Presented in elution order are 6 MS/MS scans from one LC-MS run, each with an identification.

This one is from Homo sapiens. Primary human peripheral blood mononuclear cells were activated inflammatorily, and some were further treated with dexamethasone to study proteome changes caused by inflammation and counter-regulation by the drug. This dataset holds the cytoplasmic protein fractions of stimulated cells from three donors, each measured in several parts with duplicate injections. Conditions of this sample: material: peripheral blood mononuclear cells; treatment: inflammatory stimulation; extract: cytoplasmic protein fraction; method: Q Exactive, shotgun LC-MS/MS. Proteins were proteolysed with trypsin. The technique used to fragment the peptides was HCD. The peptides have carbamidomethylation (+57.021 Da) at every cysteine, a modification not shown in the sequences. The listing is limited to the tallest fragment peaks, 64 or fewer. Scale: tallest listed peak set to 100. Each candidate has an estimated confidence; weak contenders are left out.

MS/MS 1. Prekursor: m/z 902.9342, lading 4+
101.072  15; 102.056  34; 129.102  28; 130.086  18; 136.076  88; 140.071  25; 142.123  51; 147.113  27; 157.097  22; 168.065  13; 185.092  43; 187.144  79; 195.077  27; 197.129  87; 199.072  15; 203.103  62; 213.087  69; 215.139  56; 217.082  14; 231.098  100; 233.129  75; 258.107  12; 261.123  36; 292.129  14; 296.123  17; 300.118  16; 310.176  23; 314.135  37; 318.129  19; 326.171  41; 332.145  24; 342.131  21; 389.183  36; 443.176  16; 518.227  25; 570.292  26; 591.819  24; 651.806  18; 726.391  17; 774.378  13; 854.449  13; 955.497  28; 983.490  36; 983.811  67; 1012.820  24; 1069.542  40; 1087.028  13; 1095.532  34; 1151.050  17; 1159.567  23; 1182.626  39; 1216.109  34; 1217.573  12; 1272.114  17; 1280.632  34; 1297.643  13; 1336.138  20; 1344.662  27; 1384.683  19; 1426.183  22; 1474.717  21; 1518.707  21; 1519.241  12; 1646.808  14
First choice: ITETESPYQELQGQRSDVYSDLNTQRPYYK
Certainty: 0.99
Annotated peaks:
101.072  15 [immonium Q]; 102.056  34 [immonium E]; 129.102  28 [y1-18]; 130.086  18 [y1-17]; 136.076  88 [immonium Y]; 140.071  25 [n/a]; 142.123  51 [n/a]; 147.113  27 [y1]; 157.097  22 [internal SP-28]; 168.065  13 [n/a]; 185.092  43 [internal SP]; 187.144  79 [a2]; 195.077  27 [n/a]; 197.129  87 [b2-18]; 199.072  15 [internal ES-18]; 203.103  62 [internal TE-28]; 213.087  69 [internal TE-18]; 215.139  56 [b2]; 217.082  14 [internal ES]; 231.098  100 [internal TE]; 233.129  75 [internal PY-28]; 258.107  12 [internal QE]; 261.123  36 [internal PY]; 292.129  14 [internal YQ]; 296.123  17 [internal ESP-18]; 300.118  16 [internal TES-18]; 310.176  23 [y2]; 314.135  37 [internal ESP]; 318.129  19 [internal TES]; 326.171  41 [b3-18]; 332.145  24 [internal TET]; 342.131  21 [n/a]; 389.183  36 [internal PYQ]; 443.176  16 [n/a]; 518.227  25 [internal PYQE]; 570.292  26 [y4]; 591.819  24 [y9^2]; 651.806  18 [n/a]; 726.391  17 [y5]; 774.378  13 [y12^2]; 854.449  13 [y6]; 955.497  28 [y7]; 983.490  36 [y24^3]; 983.811  67 [n/a]; 1012.820  24 [n/a]; 1069.542  40 [y8]; 1087.028  13 [y18-17^2]; 1095.532  34 [y18^2]; 1151.050  17 [y19-17^2]; 1159.567  23 [y19^2]; 1182.626  39 [y9]; 1216.109  34 [y20^2]; 1217.573  12 [n/a]; 1272.114  17 [y21-17^2]; 1280.632  34 [y21^2]; 1297.643  13 [y10]; 1336.138  20 [y22-17^2]; 1344.662  27 [y22^2]; 1384.683  19 [y11]; 1426.183  22 [y23^2]; 1474.717  21 [y24^2]; 1518.707  21 [n/a]; 1519.241  12 [n/a]; 1646.808  14 [y13]

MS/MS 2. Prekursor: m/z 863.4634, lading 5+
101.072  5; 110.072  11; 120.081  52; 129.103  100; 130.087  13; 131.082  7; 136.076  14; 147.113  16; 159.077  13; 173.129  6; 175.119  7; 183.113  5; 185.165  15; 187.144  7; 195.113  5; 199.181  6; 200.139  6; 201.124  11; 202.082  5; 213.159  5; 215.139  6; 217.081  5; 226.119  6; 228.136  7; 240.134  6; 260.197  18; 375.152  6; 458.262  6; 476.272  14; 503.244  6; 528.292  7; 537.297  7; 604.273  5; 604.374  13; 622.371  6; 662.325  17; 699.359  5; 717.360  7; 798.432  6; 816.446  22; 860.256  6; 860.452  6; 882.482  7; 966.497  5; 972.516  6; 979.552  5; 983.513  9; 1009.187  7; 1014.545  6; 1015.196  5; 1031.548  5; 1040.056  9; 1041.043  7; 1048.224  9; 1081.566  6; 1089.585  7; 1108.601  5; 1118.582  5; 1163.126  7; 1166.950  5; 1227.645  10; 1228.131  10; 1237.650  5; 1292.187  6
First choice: TGTDKTLVKEVVQNFAKEFVISDRKELEEDFIKSELK
Certainty: 0.99
Annotated peaks:
101.072  5 [immonium Q]; 110.072  11 [n/a]; 120.081  52 [immonium F]; 129.103  100 [y1-18]; 130.087  13 [y1-17]; 131.082  7 [a2]; 136.076  14 [n/a]; 147.113  16 [y1]; 159.077  13 [b2]; 173.129  6 [internal IS-28]; 175.119  7 [n/a]; 183.113  5 [internal IS-18]; 185.165  15 [internal LV-28]; 187.144  7 [internal TL-28]; 195.113  5 [n/a]; 199.181  6 [n/a]; 200.139  6 [internal AK]; 201.124  11 [internal IS]; 202.082  5 [n/a]; 213.159  5 [internal LV]; 215.139  6 [internal TL]; 217.081  5 [internal TD]; 226.119  6 [n/a]; 228.136  7 [internal VQ]; 240.134  6 [n/a]; 260.197  18 [y2]; 375.152  6 [b4]; 458.262  6 [y4-18]; 476.272  14 [y4]; 503.244  6 [b5]; 528.292  7 [b10-18^2]; 537.297  7 [b10^2]; 604.273  5 [n/a]; 604.374  13 [y5]; 622.371  6 [n/a]; 662.325  17 [n/a]; 699.359  5 [n/a]; 717.360  7 [n/a]; 798.432  6 [b8-18]; 816.446  22 [b8]; 860.256  6 [n/a]; 860.452  6 [n/a]; 882.482  7 [y14^2]; 966.497  5 [n/a]; 972.516  6 [n/a]; 979.552  5 [y8]; 983.513  9 [y16^2]; 1009.187  7 [n/a]; 1014.545  6 [n/a]; 1015.196  5 [n/a]; 1031.548  5 [y17-17^2]; 1040.056  9 [y17^2]; 1041.043  7 [n/a]; 1048.224  9 [n/a]; 1081.566  6 [n/a]; 1089.585  7 [y18^2]; 1108.601  5 [y9]; 1118.582  5 [n/a]; 1163.126  7 [y19^2]; 1166.950  5 [n/a]; 1227.645  10 [y20^2]; 1228.131  10 [n/a]; 1237.650  5 [n/a]; 1292.187  6 [n/a]

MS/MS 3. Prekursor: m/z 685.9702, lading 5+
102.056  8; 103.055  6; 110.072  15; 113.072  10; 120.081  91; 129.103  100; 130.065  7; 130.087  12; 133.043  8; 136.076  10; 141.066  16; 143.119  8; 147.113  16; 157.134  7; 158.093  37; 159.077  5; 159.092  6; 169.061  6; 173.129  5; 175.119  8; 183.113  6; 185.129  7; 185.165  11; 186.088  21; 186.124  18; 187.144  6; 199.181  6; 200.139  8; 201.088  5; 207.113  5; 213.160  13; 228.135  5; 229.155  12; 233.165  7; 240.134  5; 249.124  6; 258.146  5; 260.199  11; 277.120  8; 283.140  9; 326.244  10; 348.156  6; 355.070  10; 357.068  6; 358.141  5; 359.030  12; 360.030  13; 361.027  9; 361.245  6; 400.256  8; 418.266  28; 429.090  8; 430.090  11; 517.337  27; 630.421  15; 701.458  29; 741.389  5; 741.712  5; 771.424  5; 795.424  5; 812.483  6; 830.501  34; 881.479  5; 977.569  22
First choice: NADGKLSVKFGVLFRDDKCANLFEALVGTLK
Certainty: 0.90
Annotated peaks:
102.056  8 [immonium E]; 103.055  6 [n/a]; 110.072  15 [n/a]; 113.072  10 [n/a]; 120.081  91 [immonium F]; 129.103  100 [y1-18]; 130.065  7 [n/a]; 130.087  12 [y1-17]; 133.043  8 [immonium C(cam)]; 136.076  10 [n/a]; 141.066  16 [internal GT-18]; 143.119  8 [n/a]; 147.113  16 [y1]; 157.134  7 [internal AL-28]; 158.093  37 [a2]; 159.077  5 [internal GT]; 159.092  6 [n/a]; 169.061  6 [b2-17]; 173.129  5 [n/a]; 175.119  8 [n/a]; 183.113  6 [n/a]; 185.129  7 [internal AL]; 185.165  11 [internal VL-28]; 186.088  21 [b2]; 186.124  18 [internal GK]; 187.144  6 [n/a]; 199.181  6 [n/a]; 200.139  8 [internal NL-28]; 201.088  5 [internal EA]; 207.113  5 [n/a]; 213.160  13 [internal VL]; 228.135  5 [internal NL]; 229.155  12 [n/a]; 233.165  7 [n/a]; 240.134  5 [internal VGT-18]; 249.124  6 [internal FE-28]; 258.146  5 [internal VGT]; 260.199  11 [y2]; 277.120  8 [internal FE]; 283.140  9 [n/a]; 326.244  10 [n/a]; 348.156  6 [internal FEA]; 355.070  10 [n/a]; 357.068  6 [n/a]; 358.141  5 [b4]; 359.030  12 [n/a]; 360.030  13 [n/a]; 361.027  9 [n/a]; 361.245  6 [y3]; 400.256  8 [y4-18]; 418.266  28 [y4]; 429.090  8 [n/a]; 430.090  11 [n/a]; 517.337  27 [y5]; 630.421  15 [y6]; 701.458  29 [y7]; 741.389  5 [b20^3]; 741.712  5 [n/a]; 771.424  5 [n/a]; 795.424  5 [n/a]; 812.483  6 [y8-18]; 830.501  34 [y8]; 881.479  5 [n/a]; 977.569  22 [y9]

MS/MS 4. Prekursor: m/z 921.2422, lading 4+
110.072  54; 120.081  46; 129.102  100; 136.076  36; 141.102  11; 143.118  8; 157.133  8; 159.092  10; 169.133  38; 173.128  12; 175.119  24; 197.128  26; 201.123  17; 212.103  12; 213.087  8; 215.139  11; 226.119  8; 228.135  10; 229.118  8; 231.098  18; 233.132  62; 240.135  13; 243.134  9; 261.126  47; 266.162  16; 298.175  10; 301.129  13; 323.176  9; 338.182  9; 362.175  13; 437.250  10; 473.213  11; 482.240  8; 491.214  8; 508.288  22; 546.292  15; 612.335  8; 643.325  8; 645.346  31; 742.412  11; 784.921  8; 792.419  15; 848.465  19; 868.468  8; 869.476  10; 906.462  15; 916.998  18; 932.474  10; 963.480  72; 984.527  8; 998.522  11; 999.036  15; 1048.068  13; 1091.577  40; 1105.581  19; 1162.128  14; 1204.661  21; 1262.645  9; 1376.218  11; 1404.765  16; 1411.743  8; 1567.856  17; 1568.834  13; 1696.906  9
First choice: M[Oxidation]LTELEKALNSIIDVYHKYSLIKGNFHAVYR
Certainty: 0.99
Annotated peaks:
110.072  54 [immonium H]; 120.081  46 [immonium F]; 129.102  100 [n/a]; 136.076  36 [immonium Y]; 141.102  11 [n/a]; 143.118  8 [n/a]; 157.133  8 [n/a]; 159.092  10 [n/a]; 169.133  38 [n/a]; 173.128  12 [internal SI-28]; 175.119  24 [y1]; 197.128  26 [b2-64]; 201.123  17 [internal SI]; 212.103  12 [n/a]; 213.087  8 [internal TE-18]; 215.139  11 [internal LT]; 226.119  8 [n/a]; 228.135  10 [internal LN]; 229.118  8 [internal ID]; 231.098  18 [internal TE]; 233.132  62 [a2]; 240.135  13 [n/a]; 243.134  9 [internal EL]; 261.126  47 [b2]; 266.162  16 [internal HK]; 298.175  10 [b3-64]; 301.129  13 [internal YH]; 323.176  9 [y5^2]; 338.182  9 [y2]; 362.175  13 [b3]; 437.250  10 [y3]; 473.213  11 [b4-18]; 482.240  8 [y8^2]; 491.214  8 [b4]; 508.288  22 [y4]; 546.292  15 [y9^2]; 612.335  8 [n/a]; 643.325  8 [n/a]; 645.346  31 [y5]; 742.412  11 [n/a]; 784.921  8 [n/a]; 792.419  15 [y6]; 848.465  19 [y14^2]; 868.468  8 [n/a]; 869.476  10 [n/a]; 906.462  15 [y7]; 916.998  18 [y15^2]; 932.474  10 [b8]; 963.480  72 [y8]; 984.527  8 [n/a]; 998.522  11 [y16^2]; 999.036  15 [n/a]; 1048.068  13 [y17^2]; 1091.577  40 [y9]; 1105.581  19 [y18^2]; 1162.128  14 [y19^2]; 1204.661  21 [y10]; 1262.645  9 [n/a]; 1376.218  11 [n/a]; 1404.765  16 [y12]; 1411.743  8 [n/a]; 1567.856  17 [y13]; 1568.834  13 [n/a]; 1696.906  9 [n/a]

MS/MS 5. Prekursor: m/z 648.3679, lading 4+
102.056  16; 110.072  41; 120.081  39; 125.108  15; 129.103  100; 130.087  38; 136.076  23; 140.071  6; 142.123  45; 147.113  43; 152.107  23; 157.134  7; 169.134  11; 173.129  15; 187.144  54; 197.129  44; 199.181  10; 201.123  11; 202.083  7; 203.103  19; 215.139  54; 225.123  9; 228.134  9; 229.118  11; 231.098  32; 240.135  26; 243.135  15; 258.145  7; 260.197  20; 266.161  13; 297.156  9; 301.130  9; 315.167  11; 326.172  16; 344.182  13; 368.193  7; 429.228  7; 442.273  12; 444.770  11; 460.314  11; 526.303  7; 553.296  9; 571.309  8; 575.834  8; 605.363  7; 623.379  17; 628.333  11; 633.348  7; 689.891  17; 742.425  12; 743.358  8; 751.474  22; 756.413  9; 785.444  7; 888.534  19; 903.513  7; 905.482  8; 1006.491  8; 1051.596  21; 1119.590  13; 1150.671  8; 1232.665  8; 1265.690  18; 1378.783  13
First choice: LTELEKALNSIIDVYHKYSLIK
Certainty: 0.99
Annotated peaks:
102.056  16 [immonium E]; 110.072  41 [immonium H]; 120.081  39 [n/a]; 125.108  15 [n/a]; 129.103  100 [y1-18]; 130.087  38 [y1-17]; 136.076  23 [immonium Y]; 140.071  6 [n/a]; 142.123  45 [n/a]; 147.113  43 [y1]; 152.107  23 [n/a]; 157.134  7 [n/a]; 169.134  11 [n/a]; 173.129  15 [internal SI-28]; 187.144  54 [y3^2]; 197.129  44 [b2-18]; 199.181  10 [n/a]; 201.123  11 [internal SI]; 202.083  7 [internal NS]; 203.103  19 [internal TE-28]; 215.139  54 [b2]; 225.123  9 [internal EL-18]; 228.134  9 [internal LN]; 229.118  11 [internal ID]; 231.098  32 [internal TE]; 240.135  26 [internal EK-18]; 243.135  15 [internal EL]; 258.145  7 [internal EK]; 260.197  20 [y2]; 266.161  13 [internal HK]; 297.156  9 [internal LNS-18]; 301.130  9 [internal YH]; 315.167  11 [internal LNS]; 326.172  16 [b3-18]; 344.182  13 [b3]; 368.193  7 [n/a]; 429.228  7 [internal YHK]; 442.273  12 [n/a]; 444.770  11 [y7^2]; 460.314  11 [y4]; 526.303  7 [y8^2]; 553.296  9 [n/a]; 571.309  8 [n/a]; 575.834  8 [y9^2]; 605.363  7 [y5-18]; 623.379  17 [y5]; 628.333  11 [n/a]; 633.348  7 [y10^2]; 689.891  17 [y11^2]; 742.425  12 [n/a]; 743.358  8 [n/a]; 751.474  22 [y6]; 756.413  9 [n/a]; 785.444  7 [b7]; 888.534  19 [y7]; 903.513  7 [y15^2]; 905.482  8 [n/a]; 1006.491  8 [n/a]; 1051.596  21 [y8]; 1119.590  13 [n/a]; 1150.671  8 [y9]; 1232.665  8 [n/a]; 1265.690  18 [y10]; 1378.783  13 [y11]

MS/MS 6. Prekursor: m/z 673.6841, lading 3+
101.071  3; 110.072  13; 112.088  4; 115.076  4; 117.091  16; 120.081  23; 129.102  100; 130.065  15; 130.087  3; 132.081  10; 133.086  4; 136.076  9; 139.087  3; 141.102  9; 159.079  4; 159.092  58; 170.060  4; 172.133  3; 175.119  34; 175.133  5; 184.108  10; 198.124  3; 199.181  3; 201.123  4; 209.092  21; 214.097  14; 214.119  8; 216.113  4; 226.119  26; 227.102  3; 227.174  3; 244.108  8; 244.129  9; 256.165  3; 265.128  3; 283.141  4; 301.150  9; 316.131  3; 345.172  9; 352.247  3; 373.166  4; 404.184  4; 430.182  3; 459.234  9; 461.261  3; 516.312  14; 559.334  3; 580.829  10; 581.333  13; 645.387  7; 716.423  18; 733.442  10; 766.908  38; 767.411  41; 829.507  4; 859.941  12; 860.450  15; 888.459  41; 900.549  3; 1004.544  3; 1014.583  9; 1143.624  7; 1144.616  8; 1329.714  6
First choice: DKGWWWENAIAALFRR
Certainty: 0.90
Annotated peaks:
101.071  3 [n/a]; 110.072  13 [n/a]; 112.088  4 [immonium R-17]; 115.076  4 [n/a]; 117.091  16 [n/a]; 120.081  23 [immonium F]; 129.102  100 [n/a]; 130.065  15 [n/a]; 130.087  3 [n/a]; 132.081  10 [n/a]; 133.086  4 [n/a]; 136.076  9 [n/a]; 139.087  3 [n/a]; 141.102  9 [n/a]; 159.079  4 [n/a]; 159.092  58 [immonium W]; 170.060  4 [n/a]; 172.133  3 [n/a]; 175.119  34 [y1]; 175.133  5 [n/a]; 184.108  10 [n/a]; 198.124  3 [n/a]; 199.181  3 [n/a]; 201.123  4 [n/a]; 209.092  21 [n/a]; 214.097  14 [n/a]; 214.119  8 [n/a]; 216.113  4 [internal GW-28]; 226.119  26 [b2-18]; 227.102  3 [b2-17]; 227.174  3 [n/a]; 244.108  8 [internal GW]; 244.129  9 [b2]; 256.165  3 [internal AIA]; 265.128  3 [n/a]; 283.141  4 [b3-18]; 301.150  9 [b3]; 316.131  3 [internal WE]; 345.172  9 [internal WW-28]; 352.247  3 [n/a]; 373.166  4 [internal WW]; 404.184  4 [n/a]; 430.182  3 [n/a]; 459.234  9 [n/a]; 461.261  3 [y3-17]; 516.312  14 [y9^2]; 559.334  3 [n/a]; 580.829  10 [y10^2]; 581.333  13 [y10^2 13C]; 645.387  7 [y5-17]; 716.423  18 [y6-17]; 733.442  10 [y6]; 766.908  38 [y12^2]; 767.411  41 [y12^2 13C]; 829.507  4 [y7-17]; 859.941  12 [y13^2]; 860.450  15 [y13^2 13C]; 888.459  41 [y14^2]; 900.549  3 [n/a]; 1004.544  3 [n/a]; 1014.583  9 [y9-17]; 1143.624  7 [y10-17]; 1144.616  8 [n/a]; 1329.714  6 [y11-17]